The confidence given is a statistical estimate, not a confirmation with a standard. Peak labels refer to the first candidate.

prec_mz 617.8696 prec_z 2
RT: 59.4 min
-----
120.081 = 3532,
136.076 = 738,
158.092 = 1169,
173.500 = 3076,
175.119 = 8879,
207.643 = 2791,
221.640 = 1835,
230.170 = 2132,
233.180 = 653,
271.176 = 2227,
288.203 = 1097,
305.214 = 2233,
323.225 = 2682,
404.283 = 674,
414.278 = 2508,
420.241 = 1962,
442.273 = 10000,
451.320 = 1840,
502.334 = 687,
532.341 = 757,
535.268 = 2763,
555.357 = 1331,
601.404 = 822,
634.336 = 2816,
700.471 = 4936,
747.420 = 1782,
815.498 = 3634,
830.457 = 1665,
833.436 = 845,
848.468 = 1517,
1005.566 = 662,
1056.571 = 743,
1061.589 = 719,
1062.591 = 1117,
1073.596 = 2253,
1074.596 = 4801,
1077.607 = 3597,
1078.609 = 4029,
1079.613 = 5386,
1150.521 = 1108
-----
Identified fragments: 158.09 is y1-NH3, 175.12 is y1, 271.18 is y2-NH3, 288.20 is y2, 305.21 is whole tag, 420.24 is b1, 535.27 is b2, 601.40 is y5, 634.34 is b3, 700.47 is y6, 747.42 is b4, 815.50 is y7, 830.46 is b5-H2O, 848.47 is b5
First choice: (tmtpro)-DDVLTVIR
Confidence: confident
Mods: a TMTpro tag on the N-terminus
Theoretical neutral mass: 1233.7253 Da
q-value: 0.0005
From protein: E3 ubiquitin-protein ligase SH3RF1 (Sh3rf1, Q71F54)
Protein's organism: Rattus norvegicus
Measured neutral mass: 1233.725 Da
Order taken from the database: none

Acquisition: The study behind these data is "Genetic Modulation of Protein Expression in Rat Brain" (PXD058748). The analysed material came from Rattus norvegicus. Sample conditions: material: whole brain. Peptides were produced with trypsin as the protease. For these measurements the instrument was Orbitrap Fusion and fragmentation was done by HCD.